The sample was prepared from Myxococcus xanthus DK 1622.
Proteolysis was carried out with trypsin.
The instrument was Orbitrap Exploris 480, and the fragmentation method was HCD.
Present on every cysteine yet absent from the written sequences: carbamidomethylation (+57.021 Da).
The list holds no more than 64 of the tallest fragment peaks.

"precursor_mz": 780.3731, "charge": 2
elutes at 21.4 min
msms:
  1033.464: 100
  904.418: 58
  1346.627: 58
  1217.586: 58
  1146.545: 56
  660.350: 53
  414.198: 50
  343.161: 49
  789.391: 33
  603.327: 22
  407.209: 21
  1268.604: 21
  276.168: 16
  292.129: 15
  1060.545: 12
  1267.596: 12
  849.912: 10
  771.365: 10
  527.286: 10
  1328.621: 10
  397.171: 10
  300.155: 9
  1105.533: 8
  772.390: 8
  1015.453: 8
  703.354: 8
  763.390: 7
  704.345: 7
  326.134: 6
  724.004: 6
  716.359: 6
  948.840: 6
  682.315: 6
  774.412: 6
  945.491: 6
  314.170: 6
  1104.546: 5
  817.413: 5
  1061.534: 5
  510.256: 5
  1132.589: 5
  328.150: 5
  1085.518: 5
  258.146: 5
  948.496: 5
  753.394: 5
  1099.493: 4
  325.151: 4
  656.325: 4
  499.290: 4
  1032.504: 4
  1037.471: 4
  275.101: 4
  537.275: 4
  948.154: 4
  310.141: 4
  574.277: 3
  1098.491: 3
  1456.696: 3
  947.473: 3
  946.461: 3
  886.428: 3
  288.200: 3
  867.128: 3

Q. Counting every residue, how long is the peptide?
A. 14 residues long.

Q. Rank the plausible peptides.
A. NVEALEDEGPVMTR
Conf.: 99%

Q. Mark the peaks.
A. 276.168 y2, 300.155 internal-VEA, 314.170 internal-EAL, 325.151 b3-H2O, 326.134 b3-NH3, 343.161 b3, 397.171 b4-NH3, 407.209 y3, 414.198 b4, 499.290 a5, 510.256 b5-NH3, 527.286 b5, 603.327 y5, 656.325 b6, 660.350 y6, 789.391 y7, 904.418 y8, 1015.453 y9-H2O, 1033.464 y9, 1146.545 y10, 1217.586 y11, 1328.621 y12-H2O, 1346.627 y12

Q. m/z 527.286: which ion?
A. The peak at m/z 527.286 comes from b5, that is, the first 5 residues (NVEAL), charge 1+.